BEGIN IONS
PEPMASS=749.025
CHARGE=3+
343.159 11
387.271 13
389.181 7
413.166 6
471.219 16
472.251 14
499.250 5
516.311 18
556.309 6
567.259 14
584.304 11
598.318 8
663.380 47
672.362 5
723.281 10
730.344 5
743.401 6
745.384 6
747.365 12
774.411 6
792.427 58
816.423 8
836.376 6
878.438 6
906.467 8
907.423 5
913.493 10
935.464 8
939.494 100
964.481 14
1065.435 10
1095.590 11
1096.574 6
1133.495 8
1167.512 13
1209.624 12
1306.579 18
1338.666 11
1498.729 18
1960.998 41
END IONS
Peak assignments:
387.271 → y3 +LVR
516.311 → y4 +E
663.380 → y5 +F
792.427 → y6 +E
939.494 → y7 +F
1095.590 → y8 +K(+27.99)
1209.624 → y9 +N
1338.666 → y10 +E
471.219 → b4
584.304 → b5 +I
747.365 → b6 +Y
1306.579 → b10
774.411 → y6-H2O
730.344 → b6-NH3
556.309 → a5
343.159 → int. NDI
Putative IDs:
- IQNDIYC(+57.02)ENK(+27.99)FEFELVR | 0.90
Modified residues: carbamidomethylation on C7 and formylation on K10
Matched intensity: 60%
Backbone bonds with an ion: 11 of 16
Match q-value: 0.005
Source protein: PKD domain containing protein (Fjoh_1123, A5FKW5)
Protein positions: 924-940

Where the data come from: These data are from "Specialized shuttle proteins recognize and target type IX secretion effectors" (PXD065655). Biological source: Flavobacterium johnsoniae. Conditions of this sample: strain: CJ1827 (streptomycin-resistant derivative of ATCC 17061); material: cell lysate; medium: Casitone Yeast Extract (CYE); extract: anti-GFP co-immunoprecipitation after DSSO cross-linking. Peptides were produced with trypsin as the protease. Measurements were performed with Q Exactive Plus as the instrument. Peaks come from MaxQuant's processed lists, in which most multiply charged fragments are given as 1+.